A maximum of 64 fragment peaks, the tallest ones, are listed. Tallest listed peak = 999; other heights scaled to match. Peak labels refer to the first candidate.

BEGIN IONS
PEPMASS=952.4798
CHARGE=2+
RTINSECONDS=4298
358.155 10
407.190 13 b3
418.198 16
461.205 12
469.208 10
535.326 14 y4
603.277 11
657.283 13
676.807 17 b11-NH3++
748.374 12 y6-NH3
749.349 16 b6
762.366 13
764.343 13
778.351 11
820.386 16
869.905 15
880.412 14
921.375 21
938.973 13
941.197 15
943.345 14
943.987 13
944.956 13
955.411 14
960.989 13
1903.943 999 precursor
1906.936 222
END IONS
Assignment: KYDLNDNIYTEFLQK
How sure: 0.60
Competing matches: none in contention

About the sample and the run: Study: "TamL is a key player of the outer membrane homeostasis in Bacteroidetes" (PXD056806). organism=Flavobacterium johnsoniae. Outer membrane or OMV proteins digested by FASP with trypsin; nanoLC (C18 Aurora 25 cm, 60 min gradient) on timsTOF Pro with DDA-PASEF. Protein cleavage by trypsin. Instrument: timsTOF Pro.